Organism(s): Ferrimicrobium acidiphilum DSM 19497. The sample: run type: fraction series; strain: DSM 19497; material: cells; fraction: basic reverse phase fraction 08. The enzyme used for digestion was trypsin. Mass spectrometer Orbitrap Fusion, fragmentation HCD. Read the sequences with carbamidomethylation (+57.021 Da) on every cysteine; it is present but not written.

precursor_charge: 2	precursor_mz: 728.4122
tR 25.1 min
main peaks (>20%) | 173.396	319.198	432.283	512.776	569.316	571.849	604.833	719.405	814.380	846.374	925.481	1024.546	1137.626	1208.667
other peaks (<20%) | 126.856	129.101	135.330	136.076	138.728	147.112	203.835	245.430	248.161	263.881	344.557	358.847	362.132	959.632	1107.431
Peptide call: PTDIRDQVVIATK
Posterior probability: 99%
Runners-up: none
Modified residues: none; Elemental formula: C63H110N18O21; Matched intensity: 63%; Protein match: L-glyceraldehyde 3-phosphate reductase (gpr4, A0A0D8FRD9); Position in protein: 71-83; Residues whose order the peaks leave open: P1-D3, I4-V8
Fragment assignments:
129.10 y1-H2O
147.11 y1
248.16 y2
319.20 y3
432.28 y4
512.78 b9++
569.32 b10++
571.85 y10++
604.83 b11++
719.41 precursor-H2O++
925.48 b8
1024.55 b9
1137.63 b10
1208.67 b11